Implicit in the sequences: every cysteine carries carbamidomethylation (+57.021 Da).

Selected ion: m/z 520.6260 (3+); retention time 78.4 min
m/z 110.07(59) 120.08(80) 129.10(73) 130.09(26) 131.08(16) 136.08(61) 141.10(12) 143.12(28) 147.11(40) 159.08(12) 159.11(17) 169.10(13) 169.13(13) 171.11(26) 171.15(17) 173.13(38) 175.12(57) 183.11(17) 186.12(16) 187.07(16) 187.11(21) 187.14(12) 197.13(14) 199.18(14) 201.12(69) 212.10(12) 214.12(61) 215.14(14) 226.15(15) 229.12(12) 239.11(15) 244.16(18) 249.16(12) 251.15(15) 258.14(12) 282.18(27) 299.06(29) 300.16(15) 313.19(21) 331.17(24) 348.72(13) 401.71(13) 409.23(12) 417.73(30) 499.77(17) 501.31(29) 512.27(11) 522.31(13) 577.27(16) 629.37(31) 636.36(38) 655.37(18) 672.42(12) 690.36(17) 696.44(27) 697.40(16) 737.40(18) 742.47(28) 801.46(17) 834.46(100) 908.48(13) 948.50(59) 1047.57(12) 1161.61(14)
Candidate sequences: {"ISVVNVNPTNIRPH": "99%"}
Modified residues: none
Calculated mass: 1558.8580 Da
Precursor error: -1.2 ppm
Cleavages seen: 9 of 13
Organism: Mus musculus
Measured neutral mass: 1558.856 Da
Cleavage: one end was not made by the enzyme
Explained peaks:
m/z 110.07(59)(immonium H) 120.08(80)(unknown) 129.10(73)(unknown) 130.09(26)(unknown) 131.08(16)(unknown) 136.08(61)(unknown) 141.10(12)(unknown) 143.12(28)(unknown) 147.11(40)(unknown) 159.08(12)(unknown) 159.11(17)(unknown) 169.10(13)(unknown) 169.13(13)(unknown) 171.11(26)(unknown) 171.15(17)(unknown) 173.13(38)(a2+) 175.12(57)(unknown) 183.11(17)(b2-H2O+) 186.12(16)(unknown) 187.07(16)(unknown) 187.11(21)(unknown) 187.14(12)(unknown) 197.13(14)(unknown) 199.18(14)(unknown) 201.12(69)(b2+) 212.10(12)(unknown) 214.12(61)(unknown) 215.14(14)(unknown) 226.15(15)(unknown) 229.12(12)(unknown) 239.11(15)(unknown) 244.16(18)(unknown) 249.16(12)(unknown) 251.15(15)(unknown) 258.14(12)(unknown) 282.18(27)(b3-H2O+) 299.06(29)(unknown) 300.16(15)(unknown) 313.19(21)(internal-VVN) 331.17(24)(unknown) 348.72(13)(unknown) 401.71(13)(unknown) 409.23(12)(y3+) 417.73(30)(y7++) 499.77(17)(unknown) 501.31(29)(unknown) 512.27(11)(unknown) 522.31(13)(y4+) 577.27(16)(unknown) 629.37(31)(unknown) 636.36(38)(y5+) 655.37(18)(unknown) 672.42(12)(unknown) 690.36(17)(unknown) 696.44(27)(unknown) 697.40(16)(unknown) 737.40(18)(y6+) 742.47(28)(unknown) 801.46(17)(unknown) 834.46(100)(y7+) 908.48(13)(unknown) 948.50(59)(y8+) 1047.57(12)(y9+) 1161.61(14)(y10+)

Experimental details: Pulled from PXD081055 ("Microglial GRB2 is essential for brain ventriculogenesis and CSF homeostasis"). Sample species: Mus musculus. Recorded for this sample: material: whole brain; genotype: wild type (Grb2 fl/fl control). The protease here was trypsin. For these measurements the instrument was Q Exactive Plus and fragmentation was done by HCD.